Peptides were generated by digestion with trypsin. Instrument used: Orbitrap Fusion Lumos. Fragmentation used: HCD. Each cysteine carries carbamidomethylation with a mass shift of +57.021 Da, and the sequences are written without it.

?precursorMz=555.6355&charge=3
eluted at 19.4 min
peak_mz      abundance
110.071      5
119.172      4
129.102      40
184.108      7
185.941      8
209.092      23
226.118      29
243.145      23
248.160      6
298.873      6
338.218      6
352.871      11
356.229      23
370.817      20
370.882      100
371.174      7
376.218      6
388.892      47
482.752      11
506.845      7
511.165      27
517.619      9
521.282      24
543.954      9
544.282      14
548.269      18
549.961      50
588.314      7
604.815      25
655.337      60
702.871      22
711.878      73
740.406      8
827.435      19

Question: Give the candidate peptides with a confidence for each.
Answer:
  NKLTIMHSHINGATK (99%)

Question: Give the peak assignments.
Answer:
m/z 248.16: y2+
m/z 376.22: y4+
m/z 740.41: y7+
m/z 827.44: y8+
m/z 482.75: y9++
m/z 548.27: y10++
m/z 604.82: y11++
m/z 655.34: y12++
m/z 711.88: y13++
m/z 517.62: y14+++
m/z 243.15: b2+
m/z 356.23: b3+
m/z 588.31: b10++
m/z 129.10: y1-H2O+
m/z 702.87: y13-H2O++
m/z 226.12: b2-NH3+
m/z 338.22: b3-H2O+
m/z 549.96: precursor-NH3+++
m/z 110.07: immonium H